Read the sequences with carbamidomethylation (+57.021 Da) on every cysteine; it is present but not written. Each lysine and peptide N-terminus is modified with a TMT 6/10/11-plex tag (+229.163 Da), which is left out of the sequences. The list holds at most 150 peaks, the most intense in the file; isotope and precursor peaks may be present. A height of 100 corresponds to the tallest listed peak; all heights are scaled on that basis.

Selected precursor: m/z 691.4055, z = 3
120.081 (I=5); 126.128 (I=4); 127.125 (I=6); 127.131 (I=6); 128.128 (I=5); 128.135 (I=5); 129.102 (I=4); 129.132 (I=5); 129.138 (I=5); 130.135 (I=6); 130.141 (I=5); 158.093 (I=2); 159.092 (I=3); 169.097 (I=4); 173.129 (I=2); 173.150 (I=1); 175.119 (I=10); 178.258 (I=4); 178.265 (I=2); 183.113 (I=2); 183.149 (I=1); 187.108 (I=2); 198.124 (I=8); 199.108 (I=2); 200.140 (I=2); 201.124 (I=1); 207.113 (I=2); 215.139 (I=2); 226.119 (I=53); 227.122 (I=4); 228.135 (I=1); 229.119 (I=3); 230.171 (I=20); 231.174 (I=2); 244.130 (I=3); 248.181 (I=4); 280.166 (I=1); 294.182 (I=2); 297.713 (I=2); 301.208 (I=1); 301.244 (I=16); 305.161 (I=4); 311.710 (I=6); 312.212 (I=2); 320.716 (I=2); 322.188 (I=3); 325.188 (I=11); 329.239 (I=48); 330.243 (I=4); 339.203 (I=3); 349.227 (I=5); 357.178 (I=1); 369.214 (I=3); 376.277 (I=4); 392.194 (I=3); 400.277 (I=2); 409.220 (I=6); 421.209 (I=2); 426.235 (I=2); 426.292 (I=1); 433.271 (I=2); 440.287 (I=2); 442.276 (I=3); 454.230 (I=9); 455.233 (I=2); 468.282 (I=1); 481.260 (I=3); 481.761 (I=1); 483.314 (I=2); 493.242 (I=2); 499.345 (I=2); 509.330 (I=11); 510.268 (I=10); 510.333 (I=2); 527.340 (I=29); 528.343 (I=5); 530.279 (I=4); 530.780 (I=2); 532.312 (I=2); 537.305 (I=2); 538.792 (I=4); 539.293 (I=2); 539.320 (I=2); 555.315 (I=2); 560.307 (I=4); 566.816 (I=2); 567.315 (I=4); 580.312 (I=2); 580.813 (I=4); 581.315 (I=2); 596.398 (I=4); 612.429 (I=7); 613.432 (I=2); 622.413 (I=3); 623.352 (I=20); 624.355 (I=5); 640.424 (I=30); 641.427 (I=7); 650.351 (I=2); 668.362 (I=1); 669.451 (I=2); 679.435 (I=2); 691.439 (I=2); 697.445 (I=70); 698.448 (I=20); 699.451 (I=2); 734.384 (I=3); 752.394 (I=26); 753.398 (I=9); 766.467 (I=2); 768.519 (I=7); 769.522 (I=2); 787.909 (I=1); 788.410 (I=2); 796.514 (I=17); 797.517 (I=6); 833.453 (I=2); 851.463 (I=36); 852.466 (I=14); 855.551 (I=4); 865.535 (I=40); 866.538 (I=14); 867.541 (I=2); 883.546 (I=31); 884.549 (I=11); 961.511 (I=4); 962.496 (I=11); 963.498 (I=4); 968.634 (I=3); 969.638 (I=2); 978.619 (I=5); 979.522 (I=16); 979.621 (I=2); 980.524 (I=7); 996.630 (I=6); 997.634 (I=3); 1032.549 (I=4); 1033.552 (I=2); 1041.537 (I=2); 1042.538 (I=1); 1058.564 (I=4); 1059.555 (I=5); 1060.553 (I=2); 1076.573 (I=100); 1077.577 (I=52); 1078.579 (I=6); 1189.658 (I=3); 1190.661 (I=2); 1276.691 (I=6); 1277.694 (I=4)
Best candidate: VPTLGVSLPQVELTSFR, firm
Modified residues: only the fixed ones | Error: +3.2 ppm | Intensity explained: 91% | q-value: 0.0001 | Order not fixed by the main ion series: none
Peaks accounted for: y_9 (1076.573); b_5 (697.445); int(PQ) (226.119); y_9 isotope (1077.577); b_1 (329.239); b_7-H2O (865.535); y_7 (851.463); b_7 (883.546); b_4 (640.424); b_3 (527.340); y_6 (752.394); tag ion (230.171); y_5 (623.352); b_5 isotope (698.448); b_6 (796.514); y_8 (979.522); a_1 (301.244); b_7-H2O isotope (866.538); y_7 isotope (852.466); b_7 isotope (884.549); int(PQV) (325.188); y_8-NH3 (962.496); b_3-H2O (509.330); y_1 (175.119); y_4 (510.268); int(PQVE) (454.230); y_6 isotope (753.398); int(PQ-CO) (198.124); a_4 (612.429); b_4 isotope (641.427); y_8 isotope (980.524); a_6 (768.519); b_8 (996.630); y_3 (409.220); y_9 2nd isotope (1078.579); reporter (127.125); reporter (127.131); y_11 (1276.691); b_6 isotope (797.517); reporter (130.135); b_3 isotope (528.343); b_8-H2O (978.619); reporter (128.135); y_9-NH3 (1059.555); reporter (129.132); y_5 isotope (624.355); reporter (130.141); reporter (128.128); imm. F (120.081); reporter (129.138); a_7 (855.551); y_8-NH3 isotope (963.498); y_9-H2O (1058.564); b_1 isotope (330.243); y_2-NH3 (305.161); int(PQVEL) (567.315); y_9(2+) (538.792); reporter (126.128); y_11 isotope (1277.694); int(PQ) isotope (227.122); y_8-H2O (961.511); y_9-NH3(2+) (530.279); int(VS-H2O) (169.097); b_4-H2O (622.413); int(GVS) (244.130); a_8 (968.634); y_2 (322.188); b_8 isotope (997.634); y_6-H2O (734.384); y_10 (1189.658); int(LPQ) (339.203); int(PTLG) (369.214); y_8-H2O(2+) (481.260); y_3-NH3 (392.194); int(VE) (229.119); b_5-H2O (679.435); a_6 isotope (769.522); y_1-NH3 (158.093); int(SL-CO) (173.129); a_3 (499.345); int(TL) (215.139); int(VS) (187.108); int(SL-H2O) (183.113); y_9-NH3 isotope (1060.553); int(QV-CO) (200.140); b_3-H2O isotope (510.333); int(PQVE) isotope (455.233); y_4-NH3 (493.242); int(PTLGVS) (555.315); b_8-H2O isotope (979.621); y_9-NH3(2+) isotope (530.780); int(PT) (199.108); y_10 isotope (1190.661); y_7(2+) (426.235); a_8 isotope (969.638); y_9(2+) isotope (539.293); a_4 isotope (613.432); y_7-H2O (833.453); b_7-H2O 2nd isotope (867.541); tag ion isotope (231.174); b_5 2nd isotope (699.451); a_5 (669.451); int(SL) (201.124); y_8-H2O(2+) isotope (481.761); b_2 (426.292); int(PTLGV) (468.282); int(QV) (228.135); int(PQVELT) (668.362); int(QVE) (357.178)

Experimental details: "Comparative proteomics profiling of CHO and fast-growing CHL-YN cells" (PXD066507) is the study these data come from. The sample under study is from Cricetulus griseus. Sample conditions: tmt channels: CHO-K1-IgG cells, CHL-YN-IgG cells, lung tissue (triplicates); fraction: 24. Digestion was done with trypsin. Spectra from Orbitrap Fusion Lumos, fragmentation method HCD.